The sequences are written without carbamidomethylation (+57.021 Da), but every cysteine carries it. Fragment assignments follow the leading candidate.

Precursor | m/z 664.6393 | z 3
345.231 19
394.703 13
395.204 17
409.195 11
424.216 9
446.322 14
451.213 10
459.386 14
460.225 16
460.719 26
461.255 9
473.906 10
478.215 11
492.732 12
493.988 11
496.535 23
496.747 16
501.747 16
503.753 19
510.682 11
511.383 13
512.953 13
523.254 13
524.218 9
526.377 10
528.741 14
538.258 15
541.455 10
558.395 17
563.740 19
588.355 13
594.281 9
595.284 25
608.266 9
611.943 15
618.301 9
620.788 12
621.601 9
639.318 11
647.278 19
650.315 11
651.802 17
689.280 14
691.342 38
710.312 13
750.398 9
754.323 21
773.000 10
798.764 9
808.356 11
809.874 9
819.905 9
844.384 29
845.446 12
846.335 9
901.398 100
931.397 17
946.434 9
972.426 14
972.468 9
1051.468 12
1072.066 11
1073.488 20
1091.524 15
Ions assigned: y4 at 478.22; y6 +FE at 754.32; y7 +F at 901.40; y8 +A at 972.43; y9 +T at 1073.49; b5 at 594.28; b6 +P at 691.34; b7^2 +P at 394.70; b8^2 +M at 460.23; b10 +TA at 1091.52; y16-NH3^2 at 931.40; b4-H2O at 461.26; b8-H2O^2 at 451.21; b9-H2O^2 at 501.75
Candidate peptides:
1. LHDIDPPMTAFFEDSEK (secure)
PTMs: none
Theoretical neutral mass: 1990.8982 Da
Mass error: -1.1 ppm
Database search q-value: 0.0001
Protein's organism: Caulobacter vibrioides

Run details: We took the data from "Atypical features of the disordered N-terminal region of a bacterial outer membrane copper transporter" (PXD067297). Organism(s): Caulobacter vibrioides NA1000. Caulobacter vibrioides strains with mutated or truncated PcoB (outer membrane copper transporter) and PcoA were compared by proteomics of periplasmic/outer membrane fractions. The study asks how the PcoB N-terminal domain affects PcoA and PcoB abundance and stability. Sample conditions: strain: NA1000; medium: PYE. enzyme=trypsin. Instrument of acquisition: timsTOF Pro.